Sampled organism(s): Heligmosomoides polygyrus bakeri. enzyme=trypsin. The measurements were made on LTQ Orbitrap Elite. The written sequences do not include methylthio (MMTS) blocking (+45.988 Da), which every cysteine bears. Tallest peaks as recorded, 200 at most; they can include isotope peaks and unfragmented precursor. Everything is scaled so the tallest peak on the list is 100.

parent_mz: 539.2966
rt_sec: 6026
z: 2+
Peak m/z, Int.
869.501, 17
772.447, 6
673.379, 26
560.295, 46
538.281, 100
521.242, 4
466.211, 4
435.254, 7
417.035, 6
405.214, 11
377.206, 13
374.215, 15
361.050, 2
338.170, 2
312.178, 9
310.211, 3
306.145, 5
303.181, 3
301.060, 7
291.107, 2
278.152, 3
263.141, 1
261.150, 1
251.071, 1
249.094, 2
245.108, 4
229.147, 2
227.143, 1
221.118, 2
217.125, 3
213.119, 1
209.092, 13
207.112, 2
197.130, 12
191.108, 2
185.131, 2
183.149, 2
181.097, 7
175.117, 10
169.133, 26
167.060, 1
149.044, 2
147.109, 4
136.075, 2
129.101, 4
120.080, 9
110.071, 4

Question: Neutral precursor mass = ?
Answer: Multiplying (m/z − 1.00728) by 2 gives a neutral mass of 1076.579 Da.

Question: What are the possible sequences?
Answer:
- (pyro)-QPPVIWAQR, probability 99%

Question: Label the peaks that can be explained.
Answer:
169.133 PV-CO internal
175.117 y1
181.097 a2
197.130 PV internal
209.092 b2
278.152 a3
303.181 y2
306.145 b3
310.211 PVI internal
374.215 y3
405.214 b4
435.254 y7++
560.295 y4
673.379 y5
772.447 y6
869.501 y7

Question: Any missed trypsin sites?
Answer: No, none.

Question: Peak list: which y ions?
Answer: y1, y2, y3, y4, y5, y6 and y7.

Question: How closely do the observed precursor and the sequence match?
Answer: +1.8 ppm, based on a calculated m/z of 539.2956.

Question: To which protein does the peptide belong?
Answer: CS domain-containing protein (HPBE_LOCUS15255, A0A183G1Y3), residues 5 to 13.